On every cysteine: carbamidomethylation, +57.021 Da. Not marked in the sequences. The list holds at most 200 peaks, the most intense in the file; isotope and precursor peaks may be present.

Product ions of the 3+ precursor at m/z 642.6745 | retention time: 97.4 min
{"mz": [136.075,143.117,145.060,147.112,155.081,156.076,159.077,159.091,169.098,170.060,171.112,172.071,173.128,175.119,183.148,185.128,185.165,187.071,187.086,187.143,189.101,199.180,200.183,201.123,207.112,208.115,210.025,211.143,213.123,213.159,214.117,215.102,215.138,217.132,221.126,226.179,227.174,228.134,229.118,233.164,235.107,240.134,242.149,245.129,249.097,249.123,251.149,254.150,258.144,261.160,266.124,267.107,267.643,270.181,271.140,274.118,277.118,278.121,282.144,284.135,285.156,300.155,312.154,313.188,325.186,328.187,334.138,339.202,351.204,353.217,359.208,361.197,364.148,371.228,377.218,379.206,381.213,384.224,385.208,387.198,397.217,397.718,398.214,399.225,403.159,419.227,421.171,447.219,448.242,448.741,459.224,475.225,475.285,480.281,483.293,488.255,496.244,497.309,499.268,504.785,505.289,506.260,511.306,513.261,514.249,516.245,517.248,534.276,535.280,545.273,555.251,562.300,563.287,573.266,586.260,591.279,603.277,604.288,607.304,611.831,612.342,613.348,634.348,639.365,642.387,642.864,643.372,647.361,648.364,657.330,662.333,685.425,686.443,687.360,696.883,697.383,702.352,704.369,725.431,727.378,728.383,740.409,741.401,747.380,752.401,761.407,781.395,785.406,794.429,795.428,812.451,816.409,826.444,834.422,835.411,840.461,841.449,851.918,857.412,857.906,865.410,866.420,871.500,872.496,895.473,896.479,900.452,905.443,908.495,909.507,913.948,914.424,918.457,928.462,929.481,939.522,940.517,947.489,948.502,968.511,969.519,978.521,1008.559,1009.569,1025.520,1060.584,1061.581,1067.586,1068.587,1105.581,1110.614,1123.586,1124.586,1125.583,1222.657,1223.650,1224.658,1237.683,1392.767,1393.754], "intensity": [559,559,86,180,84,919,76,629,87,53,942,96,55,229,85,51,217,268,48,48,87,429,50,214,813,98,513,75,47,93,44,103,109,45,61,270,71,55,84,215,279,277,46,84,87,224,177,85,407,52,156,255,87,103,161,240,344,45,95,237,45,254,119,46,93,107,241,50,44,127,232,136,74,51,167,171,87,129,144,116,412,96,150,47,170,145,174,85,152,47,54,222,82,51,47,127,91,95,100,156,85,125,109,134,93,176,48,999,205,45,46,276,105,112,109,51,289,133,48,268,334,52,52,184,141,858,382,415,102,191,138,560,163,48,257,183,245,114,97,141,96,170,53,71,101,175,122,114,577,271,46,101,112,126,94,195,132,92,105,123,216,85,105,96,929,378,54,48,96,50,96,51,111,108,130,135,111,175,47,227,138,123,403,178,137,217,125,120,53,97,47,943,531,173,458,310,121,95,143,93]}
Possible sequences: {"LGSFEGLVN(deam)LTFIHLQH": "99%"}
Calculated mass: 1925.0047 Da
Error: -1.6 ppm
Source protein: Lumican (LUM, P51884)
Protein positions: 152-168
Species: Homo sapiens
Measured neutral mass: 1925.002 Da
Order taken from the database: L1-G2
Fragment assignments:
143.117: a2
145.060: internal-GS
156.076: y1
159.077: internal-EG-CO
171.112: b2
185.165: internal-LV-CO
187.071: internal-EG
187.143: internal-LT-CO
201.123: internal-N(deam)L-CO
207.112: internal-SF-CO
208.115: internal-SF-CO+i
213.159: internal-LV
215.102: internal-VN(deam)
215.138: internal-LT
229.118: internal-N(deam)L
233.164: internal-FI-CO
235.107: internal-SF
240.134: b3-H2O
242.149: internal-LQ
249.123: internal-TF
251.149: internal-IH
258.144: b3
261.160: internal-FI
266.124: y2-H2O
267.107: y2-NH3
267.643: y4²⁺
270.181: internal-GLV
277.118: internal-FE
278.121: internal-FE+i
282.144: internal-EGL-H2O
284.135: y2
300.155: internal-EGL
328.187: internal-LVN(deam)
334.138: internal-FEG
364.148: internal-SFE
379.206: y3-H2O
385.208: internal-GLVN(deam)
387.198: b4-H2O
397.217: y3
399.225: internal-EGLV
421.171: internal-GSFE
447.219: internal-FEGL
448.242: y7²⁺
448.741: y7²⁺+i
499.268: internal-TFIH
504.785: y8²⁺
505.289: y8²⁺+i
511.306: internal-FIHL
516.245: b5-H2O
517.248: b5-H2O+i
534.276: y4
535.280: y4+i
562.300: y9²⁺
573.266: b6-H2O
591.279: b6
611.831: y10²⁺
647.361: y5
648.364: y5+i
696.883: y12²⁺
697.383: y12²⁺+i
704.369: b7
752.401: y13-H2O²⁺
761.407: y13²⁺
794.429: y6
795.428: y6+i
895.473: y7
896.479: y7+i
900.452: b9-H2O
918.457: b9
1008.559: y8
1009.569: y8+i
1105.581: y9-H2O
1123.586: y9
1124.586: y9+i
1125.583: y9+2i
1222.657: y10
1223.650: y10+i
1224.658: y10+2i
1392.767: y12

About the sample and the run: The material is from Homo sapiens. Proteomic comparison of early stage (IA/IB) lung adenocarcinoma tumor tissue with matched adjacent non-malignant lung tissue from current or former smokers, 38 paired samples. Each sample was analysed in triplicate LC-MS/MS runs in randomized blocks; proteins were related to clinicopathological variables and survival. Sample details: material: lung tissue; clinical group: adjacent non-malignant lung tissue; method: nanoLC-MS/MS, Q Exactive Plus, data-dependent, label-free. Tandem mass spectra were obtained by HCD.